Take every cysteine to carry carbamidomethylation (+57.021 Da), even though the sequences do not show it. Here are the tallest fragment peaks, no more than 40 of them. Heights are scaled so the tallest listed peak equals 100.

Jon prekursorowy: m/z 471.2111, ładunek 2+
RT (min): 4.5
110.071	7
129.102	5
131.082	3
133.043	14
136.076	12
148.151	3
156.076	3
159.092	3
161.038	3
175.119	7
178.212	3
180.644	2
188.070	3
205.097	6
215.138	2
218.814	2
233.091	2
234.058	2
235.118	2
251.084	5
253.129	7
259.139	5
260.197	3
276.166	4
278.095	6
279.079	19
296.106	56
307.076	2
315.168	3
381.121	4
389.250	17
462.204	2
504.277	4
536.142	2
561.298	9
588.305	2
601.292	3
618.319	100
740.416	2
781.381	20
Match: CYGGDITR, probability 0.99
Mods: only the fixed ones; Theoretical neutral mass: 940.4073 Da; Matched intensity: 72%; Bond coverage: 7 of 7; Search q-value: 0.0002; Neutral mass: 940.408 Da; Order not shown by the fragments: none
Ion assignments: 133.04 a1; 136.08 immonium Y; 175.12 y1; 215.14 internal-IT; 259.14 y2-NH3; 276.17 y2; 296.11 a2; 381.12 b3; 389.25 y3; 462.20 prec-H2O²⁺; 504.28 y4; 561.30 y5; 601.29 y6-NH3; 618.32 y6; 781.38 y7

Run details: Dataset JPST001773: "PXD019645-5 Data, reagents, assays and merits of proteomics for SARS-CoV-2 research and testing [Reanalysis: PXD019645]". Cell lysate digested and fractionated offline (about 48 fractions); fractions analysed by LC-MS/MS on an Orbitrap Fusion Lumos, processed with MaxQuant. Enzymatic digestion was performed using trypsin. The instrument was Orbitrap Fusion Lumos.